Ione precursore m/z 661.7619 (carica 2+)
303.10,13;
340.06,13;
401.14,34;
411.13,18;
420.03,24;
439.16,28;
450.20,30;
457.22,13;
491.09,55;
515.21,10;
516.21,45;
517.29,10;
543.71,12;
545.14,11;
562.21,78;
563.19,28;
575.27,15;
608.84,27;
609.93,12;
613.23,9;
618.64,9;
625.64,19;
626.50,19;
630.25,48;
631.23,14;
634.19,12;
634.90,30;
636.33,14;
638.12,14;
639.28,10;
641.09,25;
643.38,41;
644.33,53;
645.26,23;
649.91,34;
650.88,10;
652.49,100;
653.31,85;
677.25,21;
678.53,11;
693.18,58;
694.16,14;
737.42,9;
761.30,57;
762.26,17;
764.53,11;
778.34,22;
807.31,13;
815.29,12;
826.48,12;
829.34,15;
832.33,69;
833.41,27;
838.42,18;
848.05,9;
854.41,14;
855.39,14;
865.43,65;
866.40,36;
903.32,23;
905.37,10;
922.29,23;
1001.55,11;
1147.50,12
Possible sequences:
1. [Acetyl]-MDMAAMNDPER, confident, 99%
Mods: acetylation on the N-terminus | Elemental formula: C51H83N15O20S3 | Backbone bonds with an ion: 7 of 10 | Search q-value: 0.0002 | Neutral mass: 1321.509 Da
Assigned peaks:
303.10,13 = none;
340.06,13 = none;
401.14,34 = y3;
411.13,18 = none;
420.03,24 = b3;
439.16,28 = none;
450.20,30 = none;
457.22,13 = none;
491.09,55 = b4;
515.21,10 = none;
516.21,45 = y4;
517.29,10 = y4 iso1;
543.71,12 = none;
545.14,11 = none;
562.21,78 = b5;
563.19,28 = b5 iso1;
575.27,15 = y10(2+);
608.84,27 = none;
609.93,12 = none;
613.23,9 = y5-NH3;
618.64,9 = none;
625.64,19 = none;
626.50,19 = none;
630.25,48 = y5;
631.23,14 = y5 iso1;
634.19,12 = none;
634.90,30 = none;
636.33,14 = none;
638.12,14 = none;
639.28,10 = none;
641.09,25 = none;
643.38,41 = none;
644.33,53 = none;
645.26,23 = none;
649.91,34 = none;
650.88,10 = none;
652.49,100 = precursor-H2O(2+);
653.31,85 = none;
677.25,21 = none;
678.53,11 = none;
693.18,58 = b6;
694.16,14 = b6 iso1;
737.42,9 = none;
761.30,57 = y6;
762.26,17 = y6 iso1;
764.53,11 = none;
778.34,22 = none;
807.31,13 = b7;
815.29,12 = y7-NH3;
826.48,12 = none;
829.34,15 = none;
832.33,69 = y7;
833.41,27 = y7 iso1;
838.42,18 = none;
848.05,9 = none;
854.41,14 = none;
855.39,14 = none;
865.43,65 = none;
866.40,36 = none;
903.32,23 = y8;
905.37,10 = none;
922.29,23 = b8;
1001.55,11 = none;
1147.50,12 = none

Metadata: The peptides result from digestion with trypsin. Fragmentation method: CID. Expect fragment mass errors of up to 0.5 m/z.